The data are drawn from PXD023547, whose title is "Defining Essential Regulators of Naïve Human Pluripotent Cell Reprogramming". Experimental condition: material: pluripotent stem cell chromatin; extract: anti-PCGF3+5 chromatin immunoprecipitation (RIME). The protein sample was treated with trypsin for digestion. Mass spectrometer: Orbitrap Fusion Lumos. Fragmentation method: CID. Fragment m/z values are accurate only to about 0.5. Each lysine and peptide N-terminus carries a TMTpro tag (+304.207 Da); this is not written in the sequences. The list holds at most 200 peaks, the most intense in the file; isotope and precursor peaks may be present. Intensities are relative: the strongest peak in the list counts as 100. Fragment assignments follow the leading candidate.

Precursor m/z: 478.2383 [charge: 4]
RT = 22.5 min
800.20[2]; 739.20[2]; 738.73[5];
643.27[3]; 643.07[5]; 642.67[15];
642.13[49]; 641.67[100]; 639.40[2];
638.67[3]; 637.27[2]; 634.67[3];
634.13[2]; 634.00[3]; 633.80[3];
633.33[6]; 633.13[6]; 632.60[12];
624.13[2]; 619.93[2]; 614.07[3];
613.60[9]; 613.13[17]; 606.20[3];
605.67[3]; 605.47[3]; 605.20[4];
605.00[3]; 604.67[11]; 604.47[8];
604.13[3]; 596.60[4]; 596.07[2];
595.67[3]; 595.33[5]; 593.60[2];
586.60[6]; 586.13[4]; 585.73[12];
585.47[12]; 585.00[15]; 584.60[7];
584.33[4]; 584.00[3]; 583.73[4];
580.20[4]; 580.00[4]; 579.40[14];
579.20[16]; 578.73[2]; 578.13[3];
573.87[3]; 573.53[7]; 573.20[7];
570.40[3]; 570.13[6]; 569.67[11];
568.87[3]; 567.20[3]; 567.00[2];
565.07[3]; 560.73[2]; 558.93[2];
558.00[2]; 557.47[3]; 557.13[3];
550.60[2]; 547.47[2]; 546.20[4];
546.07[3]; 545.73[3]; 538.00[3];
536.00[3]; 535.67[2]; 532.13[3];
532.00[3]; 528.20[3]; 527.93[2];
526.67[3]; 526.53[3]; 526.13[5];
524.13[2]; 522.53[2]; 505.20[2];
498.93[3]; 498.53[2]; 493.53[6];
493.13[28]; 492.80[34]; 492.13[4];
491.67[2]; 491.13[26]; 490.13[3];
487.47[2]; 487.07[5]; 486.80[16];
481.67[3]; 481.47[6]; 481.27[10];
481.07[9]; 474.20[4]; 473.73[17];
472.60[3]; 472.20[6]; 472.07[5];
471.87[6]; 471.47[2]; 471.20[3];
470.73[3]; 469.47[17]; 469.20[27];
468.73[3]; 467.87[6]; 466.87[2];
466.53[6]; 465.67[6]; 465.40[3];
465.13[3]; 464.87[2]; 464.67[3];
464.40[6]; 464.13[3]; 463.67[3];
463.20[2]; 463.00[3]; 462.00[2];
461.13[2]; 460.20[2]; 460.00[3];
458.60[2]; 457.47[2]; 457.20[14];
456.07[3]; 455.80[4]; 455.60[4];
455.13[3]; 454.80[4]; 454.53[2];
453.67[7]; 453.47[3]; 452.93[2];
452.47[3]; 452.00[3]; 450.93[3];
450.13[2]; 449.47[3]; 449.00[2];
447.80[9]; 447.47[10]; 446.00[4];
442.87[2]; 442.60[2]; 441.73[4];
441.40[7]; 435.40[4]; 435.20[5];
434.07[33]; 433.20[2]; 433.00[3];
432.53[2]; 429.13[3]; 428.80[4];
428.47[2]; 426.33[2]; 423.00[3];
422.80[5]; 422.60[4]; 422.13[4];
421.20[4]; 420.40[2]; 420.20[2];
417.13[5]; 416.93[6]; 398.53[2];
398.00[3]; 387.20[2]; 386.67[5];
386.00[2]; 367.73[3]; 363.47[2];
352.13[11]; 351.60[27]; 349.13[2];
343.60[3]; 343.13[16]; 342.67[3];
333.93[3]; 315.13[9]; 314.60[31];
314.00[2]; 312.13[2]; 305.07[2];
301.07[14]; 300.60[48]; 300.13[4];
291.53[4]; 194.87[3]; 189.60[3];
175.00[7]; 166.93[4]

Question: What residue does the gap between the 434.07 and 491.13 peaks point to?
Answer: It works out to 57.06, which fits glycine (G) (residue mass 57.02).

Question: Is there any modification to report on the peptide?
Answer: Modifications to report: none.

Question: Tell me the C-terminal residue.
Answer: Arginine (R).

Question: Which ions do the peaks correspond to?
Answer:
m/z 569.67: y9²⁺
m/z 613.60: y10²⁺
m/z 641.67: y11²⁺
m/z 434.07: b1
m/z 491.13: b2
m/z 314.60: b3²⁺
m/z 343.13: b4²⁺
m/z 579.40: b13³⁺
m/z 351.60: y5²⁺ or y8³⁺
m/z 492.80: y13³⁺ or b11-H2O³⁺
m/z 435.20: b1+i

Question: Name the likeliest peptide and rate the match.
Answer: EGHGSSSFDRELER
P(correct): 99%

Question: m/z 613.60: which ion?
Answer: For m/z 613.60, the assignment is y10²⁺: the last 10 residues (SSSFDRELER), charge 2+.